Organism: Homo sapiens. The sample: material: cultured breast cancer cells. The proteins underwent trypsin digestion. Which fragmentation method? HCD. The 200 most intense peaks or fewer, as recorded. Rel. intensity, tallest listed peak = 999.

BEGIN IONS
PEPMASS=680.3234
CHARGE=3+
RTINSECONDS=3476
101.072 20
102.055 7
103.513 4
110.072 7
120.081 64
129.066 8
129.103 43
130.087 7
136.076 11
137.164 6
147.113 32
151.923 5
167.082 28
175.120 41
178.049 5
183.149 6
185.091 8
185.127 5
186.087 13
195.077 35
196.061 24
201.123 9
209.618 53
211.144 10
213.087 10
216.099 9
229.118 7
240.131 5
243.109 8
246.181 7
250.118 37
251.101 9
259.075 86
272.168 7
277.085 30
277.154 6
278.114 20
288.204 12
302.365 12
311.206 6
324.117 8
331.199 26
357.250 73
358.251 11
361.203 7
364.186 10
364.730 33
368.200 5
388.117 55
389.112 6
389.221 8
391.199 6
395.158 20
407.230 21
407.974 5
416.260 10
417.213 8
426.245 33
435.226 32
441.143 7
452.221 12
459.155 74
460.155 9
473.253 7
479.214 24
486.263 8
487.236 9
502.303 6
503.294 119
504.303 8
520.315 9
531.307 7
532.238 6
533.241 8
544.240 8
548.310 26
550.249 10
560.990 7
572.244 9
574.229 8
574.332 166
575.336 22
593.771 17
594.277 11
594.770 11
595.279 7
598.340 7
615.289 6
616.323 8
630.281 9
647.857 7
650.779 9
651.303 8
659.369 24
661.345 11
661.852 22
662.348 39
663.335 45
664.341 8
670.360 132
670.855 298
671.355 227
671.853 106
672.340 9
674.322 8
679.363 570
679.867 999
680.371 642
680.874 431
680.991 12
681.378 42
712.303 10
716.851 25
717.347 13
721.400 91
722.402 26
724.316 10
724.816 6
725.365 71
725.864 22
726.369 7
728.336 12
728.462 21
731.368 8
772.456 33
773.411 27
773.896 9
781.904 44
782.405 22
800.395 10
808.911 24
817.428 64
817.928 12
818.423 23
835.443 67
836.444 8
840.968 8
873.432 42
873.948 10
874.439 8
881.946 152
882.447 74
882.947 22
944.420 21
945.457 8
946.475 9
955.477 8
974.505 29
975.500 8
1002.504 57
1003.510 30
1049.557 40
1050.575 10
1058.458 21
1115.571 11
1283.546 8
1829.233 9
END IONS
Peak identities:
y(1)	175.120
y(2)	288.204
y(3)	416.260
y(4)	503.294
y(5)	574.332
y(6)	721.400
y(6)²⁺	361.203
y(7)	835.443
y(12)²⁺	725.365
y(13)²⁺	781.904
y(14)²⁺	817.428
y(15)²⁺	881.946
b(2)	277.085
y(4)-NH3	486.263
y(8)-NH3	946.475
y(8)-H2O²⁺	473.253
y(12)-NH3²⁺	716.851
y(14)-NH3²⁺	808.911
y(15)-NH3²⁺	873.432
b(2)-CH4SO	213.087
b(2)-H2O	259.075
b(3)-H2O	388.117
b(4)-H2O	459.155
b(5)-H2O	572.244
b(6)-H2O	728.336
b(8)-H2O	944.420
b(9)-H2O	1058.458
b(11)-H2O²⁺	650.779
b(12)-H2O²⁺	724.316
a(1)	102.055
p-H2O³⁺	674.322
internal AI	185.127
internal SQ	216.099
internal NQ	243.109
Q immonium	101.072
F immonium	120.081
b(4)-H2O 13C	460.155
y(5) 13C	575.336
y(12)-NH3²⁺ 13C	717.347
y(6) 13C	722.402
b(12)-H2O²⁺ 13C	724.816
y(12)²⁺ 13C	725.864
y(12)²⁺ 13C2	726.369
y(13)²⁺ 13C	782.405
y(14)²⁺ 13C	817.928
y(7) 13C	836.444
y(15)²⁺ 13C	882.447
y(15)²⁺ 13C2	882.947
Assignment: EM[Oxidation]EAIRTDNQNFASQLR
Confidence: 0.99
Monoisotopic mass: 2037.9538 Da
Precursor mass error: -2.7 ppm
Intensity explained: 25%
Bond coverage: 11 of 16
Protein: Myotonin-protein kinase (DMPK, Q09013)
Neutral mass: 2037.948 Da
Order taken from the database: E1-M2, R6-Q10